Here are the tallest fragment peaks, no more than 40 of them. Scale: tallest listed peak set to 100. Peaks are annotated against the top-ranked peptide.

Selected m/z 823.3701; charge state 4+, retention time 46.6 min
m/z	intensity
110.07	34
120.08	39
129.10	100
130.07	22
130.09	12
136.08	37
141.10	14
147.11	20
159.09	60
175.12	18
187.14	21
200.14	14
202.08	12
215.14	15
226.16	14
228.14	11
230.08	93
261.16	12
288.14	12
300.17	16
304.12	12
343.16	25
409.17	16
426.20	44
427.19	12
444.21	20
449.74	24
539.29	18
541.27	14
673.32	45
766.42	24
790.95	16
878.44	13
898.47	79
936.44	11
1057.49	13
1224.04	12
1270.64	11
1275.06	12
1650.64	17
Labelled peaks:
261.16 → y2 +KN
673.32 → y6
898.47 → y8 +PK
449.74 → y8^2
1270.64 → y11 +KED
878.44 → y16^2
1057.49 → y19^2 +QDD
1224.04 → y22^2 +SDM
230.08 → b2 +DN
343.16 → b3 +L
444.21 → b4 +T
426.20 → b4-H2O
427.19 → b4-NH3
539.29 → b5-H2O
202.08 → a2
187.14 → int(LT-CO)
200.14 → int(AK)
215.14 → int(LT)
226.16 → int(PK)
228.14 → int(NL)
288.14 → int(WT)
300.17 → int(LW)
304.12 → int(TSD)
541.27 → int(PDEAK)
159.09 → imm(W)
Proposed sequence: DNLTLWTSDMQDDGADEIKEDPKPDEAKN
Est. probability: 90%
Modified residues: none; Error: -1.7 ppm; Explained intensity: 61%; Measured neutral mass: 3289.451 Da; Order taken from the database: D1-N2, L5-T7, S8-M10, Q11-D13, G14-I18, K19-D21, P22-K23, P24-A27, K28-N29

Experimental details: The digestion used trypsin. Fragmented using HCD.